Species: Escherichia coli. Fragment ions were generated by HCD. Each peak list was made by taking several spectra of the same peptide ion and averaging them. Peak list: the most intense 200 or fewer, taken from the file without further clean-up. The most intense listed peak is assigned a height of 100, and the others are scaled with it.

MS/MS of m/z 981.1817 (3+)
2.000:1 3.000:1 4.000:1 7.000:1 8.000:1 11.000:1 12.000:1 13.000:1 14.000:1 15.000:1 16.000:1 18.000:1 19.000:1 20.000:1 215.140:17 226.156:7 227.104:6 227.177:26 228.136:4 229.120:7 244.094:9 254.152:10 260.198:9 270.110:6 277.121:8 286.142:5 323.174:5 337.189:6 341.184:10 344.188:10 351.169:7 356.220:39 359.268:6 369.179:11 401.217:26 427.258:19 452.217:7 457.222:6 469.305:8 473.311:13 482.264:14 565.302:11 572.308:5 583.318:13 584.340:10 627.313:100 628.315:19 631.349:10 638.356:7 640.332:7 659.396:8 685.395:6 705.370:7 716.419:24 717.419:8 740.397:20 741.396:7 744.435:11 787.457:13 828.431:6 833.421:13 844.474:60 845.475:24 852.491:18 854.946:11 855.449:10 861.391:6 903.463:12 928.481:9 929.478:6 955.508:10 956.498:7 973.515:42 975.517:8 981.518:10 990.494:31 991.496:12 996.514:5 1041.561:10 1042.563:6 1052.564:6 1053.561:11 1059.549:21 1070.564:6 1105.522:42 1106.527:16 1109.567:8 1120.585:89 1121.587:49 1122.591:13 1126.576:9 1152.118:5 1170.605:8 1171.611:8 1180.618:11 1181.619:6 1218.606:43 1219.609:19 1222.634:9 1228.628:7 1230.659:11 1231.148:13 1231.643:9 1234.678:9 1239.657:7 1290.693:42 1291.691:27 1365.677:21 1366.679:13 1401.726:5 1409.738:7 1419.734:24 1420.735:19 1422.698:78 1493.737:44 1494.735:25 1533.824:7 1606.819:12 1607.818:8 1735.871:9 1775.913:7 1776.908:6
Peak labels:
260.198 → y2 +IK
359.268 → y3 +V
473.311 → y4 +N
659.396 → y5 +W
716.419 → y6 +G
787.457 → y7 +A
844.474 → y8 +G
973.515 → y9 +E
1120.585 → y10 +F
1290.693 → y12 +GI
1419.734 → y13 +E
1775.913 → y16 +NEL
1230.659 → y23^2+
229.120 → b2 +LD
286.142 → b3 +G
482.264 → b5 +PV
583.318 → b6 +T
640.332 → b7 +G
1053.561 → b11
1409.738 → b14 +INE
705.370 → b14^2+
854.946 → b17^2+ +LEG
955.508 → y9-H2O
956.498 → y9-NH3
1401.726 → y13-H2O
1171.611 → y22-NH3^2+
565.302 → b6-H2O
975.517 → precursor-NH3^3+
254.152 → int GPV
270.110 → int DGP
369.179 → int DGPV
457.222 → int GWNV
717.419 → y6 13C
845.475 → y8 13C
855.449 → b17^2+ 13C
1121.587 → y10 13C
1122.591 → y10 13C2
1231.148 → y23^2+ 13C
1231.643 → y23^2+ 13C2
1291.691 → y12 13C
1420.735 → y13 13C
1776.908 → y16 13C
Candidate sequences:
* LDGPVTGN(deam)GKIINELEGIFEGAGWNVIK: high, 95%
* LDGPVTGNGKIIN(deam)ELEGIFEGAGWNVIK: very low, 5%
Modified residues: deamidation on N8
Formula: C133H209N33O42
Share of listed intensity explained: 41%
Bonds covered: 20 of 27